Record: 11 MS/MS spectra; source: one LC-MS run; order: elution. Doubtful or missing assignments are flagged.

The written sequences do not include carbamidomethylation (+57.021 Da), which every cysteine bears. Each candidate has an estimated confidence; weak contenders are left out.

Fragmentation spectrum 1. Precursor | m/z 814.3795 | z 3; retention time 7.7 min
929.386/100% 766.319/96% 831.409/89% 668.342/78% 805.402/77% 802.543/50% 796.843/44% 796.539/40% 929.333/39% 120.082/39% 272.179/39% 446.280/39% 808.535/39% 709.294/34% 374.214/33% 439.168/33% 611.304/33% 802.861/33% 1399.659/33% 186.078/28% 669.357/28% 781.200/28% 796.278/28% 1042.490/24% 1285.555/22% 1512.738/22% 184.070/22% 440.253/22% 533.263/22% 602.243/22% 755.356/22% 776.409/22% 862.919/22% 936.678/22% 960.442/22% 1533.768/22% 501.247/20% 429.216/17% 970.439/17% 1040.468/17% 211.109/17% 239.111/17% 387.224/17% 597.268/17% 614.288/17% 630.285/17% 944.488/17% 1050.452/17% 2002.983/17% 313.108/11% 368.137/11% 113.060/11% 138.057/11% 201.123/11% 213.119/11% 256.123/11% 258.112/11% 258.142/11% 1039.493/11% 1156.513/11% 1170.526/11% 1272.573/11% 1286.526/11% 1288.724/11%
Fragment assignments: [(439.17, "y3 +S(ph)PR"), (709.29, "y6 +GNV"), (766.32, "y7 +G"), (929.39, "y8 +Y"), (1042.49, "y9 +L"), (1170.53, "y11 +GA"), (1285.56, "y12 +D"), (429.22, "b3 +WEI"), (614.29, "b5 +AN"), (1399.66, "b14"), (1512.74, "b15 +L"), (2002.98, "b20"), (668.34, "y7-H3PO4"), (831.41, "y8-H3PO4"), (944.49, "y9-H3PO4"), (597.27, "b5-NH3"), (1039.49, "b10-H2O"), (1040.47, "b10-NH3")]
Top candidate: WEIANLADGSVDGALYGGNVS(ph)PR
How sure: very likely
Other possibilities: none
Mass error: +4.4 ppm; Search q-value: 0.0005

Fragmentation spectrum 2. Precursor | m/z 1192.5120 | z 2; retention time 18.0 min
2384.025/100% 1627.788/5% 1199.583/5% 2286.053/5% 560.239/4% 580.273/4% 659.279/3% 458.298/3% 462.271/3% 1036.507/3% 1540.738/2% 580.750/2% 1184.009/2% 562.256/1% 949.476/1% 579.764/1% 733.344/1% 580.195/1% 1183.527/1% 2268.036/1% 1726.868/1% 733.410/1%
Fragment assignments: [(458.30, "y4"), (733.41, "y7 +SST"), (949.48, "y9 +SE"), (1036.51, "y10 +S"), (1199.58, "y11 +Y"), (1540.74, "y14 +NQV"), (1627.79, "y15 +S"), (1726.87, "y16 +V"), (659.28, "b7-H3PO4"), (1183.53, "precursor-H2O^2+"), (1184.01, "precursor-NH3^2+"), (2384.03, "precursor")]
Top candidate: S(ph)QSM(ox)GAVSNQVYSSESSTPTLK
How sure: toss-up
Other possibilities: SQS(ph)M(ox)GAVSNQVYSSESSTPTLK [long shot]

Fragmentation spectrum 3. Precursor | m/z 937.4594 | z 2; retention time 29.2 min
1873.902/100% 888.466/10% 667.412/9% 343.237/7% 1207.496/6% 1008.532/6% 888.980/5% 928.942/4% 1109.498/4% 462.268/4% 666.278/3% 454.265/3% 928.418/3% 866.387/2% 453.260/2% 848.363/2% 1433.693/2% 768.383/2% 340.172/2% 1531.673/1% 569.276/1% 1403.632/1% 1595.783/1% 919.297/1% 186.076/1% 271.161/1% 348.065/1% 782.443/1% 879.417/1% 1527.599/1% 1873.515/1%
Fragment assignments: [(343.24, "y3 +PVK"), (667.41, "y6 +PVQ"), (782.44, "y7 +D"), (1008.53, "y9 +PE"), (866.39, "b7"), (1207.50, "b10 +PED"), (1403.63, "b12 +PV"), (1531.67, "b13 +Q"), (454.27, "y4-NH3"), (340.17, "b3-H3PO4"), (453.26, "b4-H3PO4"), (848.36, "b7-H2O"), (1433.69, "b13-H3PO4"), (888.47, "precursor-H3PO4^2+"), (928.94, "precursor-NH3^2+"), (1873.90, "precursor")]
Top candidate: RNS(ph)IDSLPEDPVQPVK
How sure: very likely
Other possibilities: none
Mass error: +3.2 ppm

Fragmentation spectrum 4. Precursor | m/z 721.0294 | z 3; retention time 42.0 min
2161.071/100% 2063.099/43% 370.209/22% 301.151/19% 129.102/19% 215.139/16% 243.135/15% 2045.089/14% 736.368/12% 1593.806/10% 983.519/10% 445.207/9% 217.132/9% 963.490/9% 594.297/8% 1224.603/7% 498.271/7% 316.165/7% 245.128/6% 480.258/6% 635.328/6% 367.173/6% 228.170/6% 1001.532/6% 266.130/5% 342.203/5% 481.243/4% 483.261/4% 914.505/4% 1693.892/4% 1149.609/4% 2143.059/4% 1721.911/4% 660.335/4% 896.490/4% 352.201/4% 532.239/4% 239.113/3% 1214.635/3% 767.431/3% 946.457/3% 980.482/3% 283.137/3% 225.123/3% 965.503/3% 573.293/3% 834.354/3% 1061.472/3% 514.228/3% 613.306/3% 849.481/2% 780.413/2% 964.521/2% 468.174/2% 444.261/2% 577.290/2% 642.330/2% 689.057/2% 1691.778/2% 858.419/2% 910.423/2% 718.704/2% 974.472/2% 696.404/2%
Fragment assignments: [(834.35, "y7"), (1061.47, "y9 +NL"), (1691.78, "y15"), (910.42, "y16^2+ +K"), (243.14, "b2 +EL"), (342.20, "b3 +V"), (914.51, "b8"), (1001.53, "b9 +S"), (1214.64, "b11 +VN"), (1693.89, "b15"), (129.10, "y1-H2O"), (370.21, "y4-H3PO4"), (498.27, "y5-H3PO4"), (635.33, "y6-H3PO4"), (736.37, "y7-H3PO4"), (963.49, "y9-H3PO4"), (1149.61, "y11-H3PO4"), (1593.81, "y15-H3PO4"), (1721.91, "y16-H3PO4"), (225.12, "b2-H2O"), (696.40, "b6-H2O"), (767.43, "b7-H2O"), (896.49, "b8-H2O"), (983.52, "b9-H2O"), (215.14, "a2"), (2161.07, "precursor"), (301.15, "internal SVN"), (316.17, "internal PFA"), (352.20, "internal LTH"), (367.17, "internal THQ"), (444.26, "internal KPFA"), (445.21, "internal PFAE"), (480.26, "internal LTHQ"), (532.24, "internal PFAES")]
Top candidate: ELVKPFAESVNLTHQPS(ph)GK
How sure: near certain
Other possibilities: none
Mass error: +2.2 ppm; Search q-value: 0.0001

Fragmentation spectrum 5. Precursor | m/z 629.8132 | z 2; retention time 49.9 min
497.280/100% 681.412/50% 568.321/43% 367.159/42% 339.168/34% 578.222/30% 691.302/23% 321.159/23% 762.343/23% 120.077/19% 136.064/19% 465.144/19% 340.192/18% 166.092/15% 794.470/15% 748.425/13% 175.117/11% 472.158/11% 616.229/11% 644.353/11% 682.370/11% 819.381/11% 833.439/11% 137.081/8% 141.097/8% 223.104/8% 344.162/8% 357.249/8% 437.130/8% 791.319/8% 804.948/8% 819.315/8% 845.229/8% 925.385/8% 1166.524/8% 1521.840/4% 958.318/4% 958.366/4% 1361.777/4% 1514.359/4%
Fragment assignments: [(175.12, "y1 +R"), (497.28, "y4 +PPQ"), (568.32, "y5 +A"), (681.41, "y6 +L"), (465.14, "b4"), (578.22, "b5 +L"), (691.30, "b6 +L"), (762.34, "b7 +A"), (367.16, "b4-H3PO4")]
Top candidate: (pyro)-QSS(ph)VLLAPPQR
How sure: likely
Other possibilities: (pyro)-QS(ph)SVLLAPPQR [long shot]

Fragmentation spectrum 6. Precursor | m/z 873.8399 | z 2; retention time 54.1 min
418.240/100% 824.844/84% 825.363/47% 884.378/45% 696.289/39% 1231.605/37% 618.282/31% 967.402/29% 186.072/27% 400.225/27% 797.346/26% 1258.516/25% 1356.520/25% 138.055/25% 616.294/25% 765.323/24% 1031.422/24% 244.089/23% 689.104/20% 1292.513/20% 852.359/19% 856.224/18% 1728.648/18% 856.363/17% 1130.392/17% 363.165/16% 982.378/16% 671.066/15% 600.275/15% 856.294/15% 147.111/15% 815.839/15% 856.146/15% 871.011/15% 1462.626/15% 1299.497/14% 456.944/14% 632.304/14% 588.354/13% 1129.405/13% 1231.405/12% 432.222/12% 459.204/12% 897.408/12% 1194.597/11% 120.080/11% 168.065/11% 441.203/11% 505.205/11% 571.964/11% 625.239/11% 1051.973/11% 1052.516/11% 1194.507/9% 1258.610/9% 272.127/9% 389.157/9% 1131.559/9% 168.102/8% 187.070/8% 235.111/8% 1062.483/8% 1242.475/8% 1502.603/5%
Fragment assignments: [(147.11, "y1 +K"), (982.38, "y8"), (1129.41, "y9 +M(ox)"), (1242.48, "y10 +L"), (1299.50, "y11 +G"), (1356.52, "y12 +G"), (187.07, "b2 +DA"), (244.09, "b3 +G"), (505.21, "b6 +FGG"), (618.28, "b7 +L"), (765.32, "b8 +M(ox)"), (852.36, "b9 +S"), (696.29, "y6-H3PO4"), (797.35, "y7-H3PO4"), (884.38, "y8-H3PO4"), (1031.42, "y9-H3PO4"), (1292.51, "y12-CH4SO"), (1462.63, "y14-H3PO4"), (600.28, "b7-H2O"), (1502.60, "b15-H3PO4"), (824.84, "precursor-H3PO4^2+"), (120.08, "F immonium")]
Top candidate: DAGFGGLM(ox)STAS(ph)DM(ox)FK
How sure: likely
Other possibilities: DAGFGGLM(ox)ST(ph)ASDM(ox)FK [long shot]

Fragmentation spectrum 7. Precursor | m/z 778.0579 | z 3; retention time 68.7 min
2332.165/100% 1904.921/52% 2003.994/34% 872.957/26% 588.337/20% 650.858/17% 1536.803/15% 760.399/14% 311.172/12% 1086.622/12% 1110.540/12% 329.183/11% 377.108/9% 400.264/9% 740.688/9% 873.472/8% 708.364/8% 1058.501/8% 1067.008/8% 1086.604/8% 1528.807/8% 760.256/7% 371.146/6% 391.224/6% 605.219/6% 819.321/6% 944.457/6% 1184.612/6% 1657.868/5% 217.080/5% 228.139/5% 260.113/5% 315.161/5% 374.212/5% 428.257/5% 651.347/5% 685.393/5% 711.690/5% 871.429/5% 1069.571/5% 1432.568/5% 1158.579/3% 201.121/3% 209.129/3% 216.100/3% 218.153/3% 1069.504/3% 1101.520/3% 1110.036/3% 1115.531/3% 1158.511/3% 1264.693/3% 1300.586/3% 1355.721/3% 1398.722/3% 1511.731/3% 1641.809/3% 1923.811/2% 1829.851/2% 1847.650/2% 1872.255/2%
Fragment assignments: [(588.34, "y5"), (760.40, "y7 +GD"), (1086.60, "y10 +GLR"), (650.86, "y12^2+ +VD"), (708.36, "y13^2+ +D"), (1528.81, "y14 +L"), (1657.87, "y15 +E"), (872.96, "y16^2+ +S"), (1904.92, "y17 +C"), (2003.99, "y18 +V"), (1110.04, "y20^2+ +SQ"), (201.12, "b2 +IS"), (329.18, "b3 +Q"), (428.26, "b4 +V"), (1069.57, "y10-NH3"), (1184.61, "y11-NH3"), (1398.72, "y13-NH3"), (944.46, "y17-NH3^2+"), (1101.52, "y20-NH3^2+"), (311.17, "b3-H2O"), (2332.17, "precursor"), (216.10, "internal SQ")]
Top candidate: ISQVCSELDVDGLRGDIVSNR
How sure: near certain
Other possibilities: none
Mass error: +1.3 ppm; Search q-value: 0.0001

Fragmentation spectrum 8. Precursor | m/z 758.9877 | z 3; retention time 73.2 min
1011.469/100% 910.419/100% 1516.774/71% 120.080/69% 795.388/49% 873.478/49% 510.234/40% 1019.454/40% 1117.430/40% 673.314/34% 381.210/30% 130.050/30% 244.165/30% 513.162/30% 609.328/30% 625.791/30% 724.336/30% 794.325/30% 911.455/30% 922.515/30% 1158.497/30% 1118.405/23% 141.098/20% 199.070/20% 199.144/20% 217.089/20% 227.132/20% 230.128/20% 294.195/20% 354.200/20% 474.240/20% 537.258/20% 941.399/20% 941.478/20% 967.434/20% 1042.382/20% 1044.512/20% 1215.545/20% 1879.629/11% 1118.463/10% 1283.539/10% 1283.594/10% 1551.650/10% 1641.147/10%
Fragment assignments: [(381.21, "y3 +SFK"), (609.33, "y5 +LD"), (795.39, "y7 +AD"), (910.42, "y8 +D"), (1011.47, "y9 +T"), (1215.55, "y11 +GF"), (1117.43, "b11"), (967.43, "y18-H3PO4^2+"), (1042.38, "b10-H2O"), (1019.45, "b11-H3PO4"), (510.23, "b11-H3PO4^2+"), (120.08, "F immonium")]
Top candidate: SVGKDS(ph)YGADGFTDADLDSFK
How sure: toss-up
Other possibilities: S(ph)VGKDSYGADGFTDADLDSFK [toss-up]; SVGKDSY(ph)GADGFTDADLDSFK [long shot]

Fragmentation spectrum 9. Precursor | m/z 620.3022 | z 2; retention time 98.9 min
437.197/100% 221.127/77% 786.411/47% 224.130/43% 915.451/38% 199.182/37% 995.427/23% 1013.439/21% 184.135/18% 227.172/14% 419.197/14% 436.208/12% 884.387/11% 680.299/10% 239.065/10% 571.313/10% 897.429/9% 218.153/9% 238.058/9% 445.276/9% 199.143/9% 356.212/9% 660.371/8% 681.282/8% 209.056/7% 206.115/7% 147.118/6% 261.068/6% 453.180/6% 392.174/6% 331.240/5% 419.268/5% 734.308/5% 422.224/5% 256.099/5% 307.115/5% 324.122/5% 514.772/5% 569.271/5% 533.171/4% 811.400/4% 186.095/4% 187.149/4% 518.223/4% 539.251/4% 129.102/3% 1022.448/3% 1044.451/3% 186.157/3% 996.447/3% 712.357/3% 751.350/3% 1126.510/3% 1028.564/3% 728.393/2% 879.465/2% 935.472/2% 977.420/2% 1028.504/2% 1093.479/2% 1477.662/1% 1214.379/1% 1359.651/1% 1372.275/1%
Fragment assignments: [(218.15, "y2 +AK"), (331.24, "y3 +L"), (445.28, "y4 +N"), (660.37, "y6 +SQ"), (884.39, "y8 +GS(ph)"), (1013.44, "y9 +E"), (1126.51, "y10 +L"), (227.17, "b2 +LL"), (356.21, "b3 +E"), (1022.45, "b9"), (1093.48, "b10 +A"), (129.10, "y1-H2O"), (786.41, "y8-H3PO4"), (915.45, "y9-H3PO4"), (995.43, "y9-H2O"), (514.77, "y10-H3PO4^2+"), (811.40, "b8-H3PO4"), (199.18, "a2"), (571.31, "precursor-H3PO4^2+")]
Top candidate: LLEGS(ph)SQNLAK
How sure: very likely
Other possibilities: LLEGSS(ph)QNLAK [long shot]
Mass error: -0.8 ppm; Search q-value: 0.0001

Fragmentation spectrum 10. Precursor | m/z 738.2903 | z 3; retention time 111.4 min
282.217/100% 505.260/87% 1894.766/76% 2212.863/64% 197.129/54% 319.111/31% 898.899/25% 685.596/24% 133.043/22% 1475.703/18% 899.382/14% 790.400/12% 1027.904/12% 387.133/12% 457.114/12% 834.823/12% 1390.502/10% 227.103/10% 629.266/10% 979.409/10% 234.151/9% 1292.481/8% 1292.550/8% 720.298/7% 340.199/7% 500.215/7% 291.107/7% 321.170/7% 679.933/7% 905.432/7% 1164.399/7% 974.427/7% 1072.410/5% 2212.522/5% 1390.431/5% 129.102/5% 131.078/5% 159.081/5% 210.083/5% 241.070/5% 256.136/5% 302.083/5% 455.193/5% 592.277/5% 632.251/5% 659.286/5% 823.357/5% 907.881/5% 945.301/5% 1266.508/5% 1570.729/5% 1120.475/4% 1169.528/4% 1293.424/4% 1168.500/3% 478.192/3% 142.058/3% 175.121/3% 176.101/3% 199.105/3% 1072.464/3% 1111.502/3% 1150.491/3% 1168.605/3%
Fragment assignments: [(234.15, "y2 +SK"), (505.26, "y5 +PSS"), (790.40, "y8 +LGD"), (905.43, "y9 +D"), (1072.41, "y10 +S(ph)"), (1266.51, "y12 +GH"), (834.82, "y15^2+ +ICE"), (1894.77, "y17 +PE"), (1027.90, "y18^2+ +C"), (319.11, "b3 +SAC"), (129.10, "y1-H2O"), (974.43, "y10-H3PO4"), (1111.50, "y11-H3PO4"), (1168.50, "y12-H3PO4"), (898.90, "y17-H3PO4^2+"), (291.11, "a3"), (2212.86, "precursor"), (387.13, "internal CPE"), (629.27, "internal PEICE"), (133.04, "C(cam) immonium")]
Top candidate: SACPEICEGHS(ph)DLGDPSSSK
How sure: very likely
Other possibilities: none
Mass error: +1.8 ppm; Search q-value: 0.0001

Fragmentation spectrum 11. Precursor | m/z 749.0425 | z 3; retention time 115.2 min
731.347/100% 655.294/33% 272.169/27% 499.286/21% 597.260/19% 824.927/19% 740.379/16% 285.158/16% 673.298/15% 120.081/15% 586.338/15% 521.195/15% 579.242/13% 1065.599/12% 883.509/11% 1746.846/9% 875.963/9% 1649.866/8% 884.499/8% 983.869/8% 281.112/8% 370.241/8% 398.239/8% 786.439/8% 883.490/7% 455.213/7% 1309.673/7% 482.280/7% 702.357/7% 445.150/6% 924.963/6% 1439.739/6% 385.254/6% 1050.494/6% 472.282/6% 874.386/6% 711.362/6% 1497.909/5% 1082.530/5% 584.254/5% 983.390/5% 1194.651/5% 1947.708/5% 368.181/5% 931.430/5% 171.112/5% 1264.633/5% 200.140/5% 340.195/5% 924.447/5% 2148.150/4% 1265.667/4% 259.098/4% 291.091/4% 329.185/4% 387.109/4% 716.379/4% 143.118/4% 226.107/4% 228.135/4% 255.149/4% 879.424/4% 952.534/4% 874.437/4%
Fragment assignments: [(272.17, "y2 +PR"), (385.25, "y3 +I"), (472.28, "y4 +S"), (586.34, "y5 +N"), (786.44, "y7 +SI"), (883.49, "y8 +P"), (1050.49, "y9 +S(ph)"), (1746.85, "y15"), (924.45, "y16^2+ +T"), (171.11, "b2 +AV"), (285.16, "b3 +N"), (398.24, "b4 +I"), (499.29, "b5 +T"), (1082.53, "b10"), (255.15, "y2-NH3"), (228.14, "y4-NH3^2+"), (952.53, "y9-H3PO4"), (1065.60, "y10-H3PO4"), (1194.65, "y11-H3PO4"), (1309.67, "y12-H3PO4"), (824.93, "y15-H3PO4^2+"), (1264.63, "b12-H3PO4"), (143.12, "a2"), (370.24, "a4"), (716.38, "precursor-H3PO4^3+"), (455.21, "internal PLED"), (584.25, "internal PLEDE")]
Top candidate: AVNITPLEDELS(ph)PSINSIPR
How sure: near certain
Other possibilities: none
Mass error: +0.8 ppm; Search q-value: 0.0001

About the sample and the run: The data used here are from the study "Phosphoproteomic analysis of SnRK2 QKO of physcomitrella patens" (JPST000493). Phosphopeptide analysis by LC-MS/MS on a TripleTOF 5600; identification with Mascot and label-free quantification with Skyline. Sample conditions: organism: Physcomitrella patens. Proteins were subjected to digestion with trypsin. The instrument used was TripleTOF 5600.